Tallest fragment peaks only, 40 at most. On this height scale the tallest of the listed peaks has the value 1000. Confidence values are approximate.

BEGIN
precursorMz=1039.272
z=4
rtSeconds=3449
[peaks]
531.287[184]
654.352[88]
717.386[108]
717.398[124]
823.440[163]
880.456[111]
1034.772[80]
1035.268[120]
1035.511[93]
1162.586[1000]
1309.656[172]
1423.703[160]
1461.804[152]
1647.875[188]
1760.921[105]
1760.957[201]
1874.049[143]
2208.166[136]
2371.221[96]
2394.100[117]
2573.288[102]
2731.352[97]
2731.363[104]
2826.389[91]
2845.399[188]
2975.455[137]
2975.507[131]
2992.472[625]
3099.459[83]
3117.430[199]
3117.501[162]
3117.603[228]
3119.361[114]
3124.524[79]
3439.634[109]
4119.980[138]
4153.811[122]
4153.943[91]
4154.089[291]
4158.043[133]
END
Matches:
1. VIENPTPGKVQNALGEIINGYYDSGTNFPANYSVDIQR: strong, 90%
Modifications: none
Chemical formula: C184H281N49O61
Calculated monoisotopic mass: 4153.0393 Da
Explained intensity: 60%
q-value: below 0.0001
Neutral mass: 4153.059 Da
Residues whose order the peaks leave open: V1-T6, P7-L14, G15-E16, N19-Y21, D23-S24, G25-T26, P29-N31, S33-V34, D35-R38
Marked peaks: 531.287 y4; 654.352 b6; 717.386 y6; 880.456 y7; 1034.772 precursor-H2O++++; 1162.586 y10; 1309.656 y11; 1423.703 y12; 1461.804 b14; 1647.875 b16; 1760.957 b17; 1874.049 b18; 2208.166 b21; 2371.221 b22; 2394.100 y21; 2573.288 b24; 2731.352 b26; 2845.399 b27; 2975.455 b28-NH3; 2992.472 b28

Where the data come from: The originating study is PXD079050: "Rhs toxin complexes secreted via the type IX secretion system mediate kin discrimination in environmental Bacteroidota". The sample was sourced from Chryseobacterium nematophagum. The sample: material: culture supernatant (secreted proteins); genotype: wild type; time: overnight culture; extract: TCA precipitation. The digest was prepared with trypsin. The instrument used was timsTOF HT.